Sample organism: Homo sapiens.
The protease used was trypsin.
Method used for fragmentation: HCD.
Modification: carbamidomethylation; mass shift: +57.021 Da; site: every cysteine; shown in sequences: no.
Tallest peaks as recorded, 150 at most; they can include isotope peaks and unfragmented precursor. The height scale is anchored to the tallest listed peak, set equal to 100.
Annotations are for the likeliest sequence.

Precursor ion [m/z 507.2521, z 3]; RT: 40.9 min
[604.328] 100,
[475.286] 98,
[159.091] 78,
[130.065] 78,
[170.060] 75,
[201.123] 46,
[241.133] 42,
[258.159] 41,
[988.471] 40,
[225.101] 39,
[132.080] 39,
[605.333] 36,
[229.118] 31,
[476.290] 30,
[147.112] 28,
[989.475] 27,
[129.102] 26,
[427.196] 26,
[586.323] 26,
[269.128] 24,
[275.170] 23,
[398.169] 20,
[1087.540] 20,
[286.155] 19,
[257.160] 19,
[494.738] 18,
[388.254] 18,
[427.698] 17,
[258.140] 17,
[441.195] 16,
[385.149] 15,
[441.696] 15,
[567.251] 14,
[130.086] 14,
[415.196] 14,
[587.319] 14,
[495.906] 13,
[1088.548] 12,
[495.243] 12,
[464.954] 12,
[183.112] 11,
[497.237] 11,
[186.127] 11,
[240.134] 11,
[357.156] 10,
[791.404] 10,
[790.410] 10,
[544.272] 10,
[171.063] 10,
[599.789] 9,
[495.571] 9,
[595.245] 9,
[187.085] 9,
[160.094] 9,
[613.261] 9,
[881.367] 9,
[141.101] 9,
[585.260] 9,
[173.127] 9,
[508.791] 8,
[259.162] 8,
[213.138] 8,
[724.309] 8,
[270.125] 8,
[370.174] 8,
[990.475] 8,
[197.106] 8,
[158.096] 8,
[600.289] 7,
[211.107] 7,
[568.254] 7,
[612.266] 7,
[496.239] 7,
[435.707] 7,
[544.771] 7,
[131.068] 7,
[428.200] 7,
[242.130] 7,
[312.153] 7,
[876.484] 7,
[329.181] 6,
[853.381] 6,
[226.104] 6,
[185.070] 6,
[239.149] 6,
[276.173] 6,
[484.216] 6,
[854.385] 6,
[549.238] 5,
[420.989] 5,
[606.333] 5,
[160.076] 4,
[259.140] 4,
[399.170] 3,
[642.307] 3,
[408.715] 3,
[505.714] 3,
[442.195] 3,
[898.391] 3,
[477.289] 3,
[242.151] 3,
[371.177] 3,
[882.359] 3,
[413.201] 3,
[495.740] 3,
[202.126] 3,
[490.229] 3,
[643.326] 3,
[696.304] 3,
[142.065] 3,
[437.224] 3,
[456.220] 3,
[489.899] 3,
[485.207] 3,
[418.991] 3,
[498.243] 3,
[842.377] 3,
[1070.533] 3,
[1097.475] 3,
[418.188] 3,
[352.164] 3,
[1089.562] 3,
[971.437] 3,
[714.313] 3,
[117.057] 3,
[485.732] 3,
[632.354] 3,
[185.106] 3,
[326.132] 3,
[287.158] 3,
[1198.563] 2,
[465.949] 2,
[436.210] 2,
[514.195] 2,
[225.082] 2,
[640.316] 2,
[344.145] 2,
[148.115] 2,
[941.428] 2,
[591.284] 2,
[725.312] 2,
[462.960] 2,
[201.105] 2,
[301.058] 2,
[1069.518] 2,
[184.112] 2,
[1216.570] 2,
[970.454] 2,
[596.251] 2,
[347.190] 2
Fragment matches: 147.112 y1, 275.170 y2, 388.254 y3, 475.286 y4, 604.328 y5, 790.410 y6, 286.155 b2, 415.196 b3, 129.102 y1-H2O, 130.086 y1-NH3, 257.160 y2-H2O, 586.323 y5-H2O, 437.224 y7-H2O^2+, 988.471 y8-H2O, 494.738 y8-H2O^2+, 1087.540 y9-H2O, 544.272 y9-H2O^2+, 1216.570 y10-H2O, 258.159 a2, 326.132 int EVD-H2O, 329.181 int SLQ, 344.145 int EVD, 159.091 immonium W, 148.115 y1 13C, 160.094 immonium W 13C, 259.162 a2 13C, 276.173 y2 13C, 287.158 b2 13C, 476.290 y4 13C, 477.289 y4 13C2, 495.243 y8-H2O^2+ 13C, 495.740 y8-H2O^2+ 13C2, 544.771 y9-H2O^2+ 13C, 605.333 y5 13C, 606.333 y5 13C2, 989.475 y8-H2O 13C, 990.475 y8-H2O 13C2, 1088.548 y9-H2O 13C
Sequences that fit:
1. WVEVDTWESLQK (very strong)
Modifications: none; Precursor error: -0.6 ppm; Cleavages seen: 8 of 11; Protein match: Nicotinamide/nicotinic acid mononucleotide adenylyltransferase 1 (NMNAT1, Q9HAN9); Protein's organism: Homo sapiens; Observed mass: 1518.734 Da; Stretches of unproven order: W1-V2, V4-T6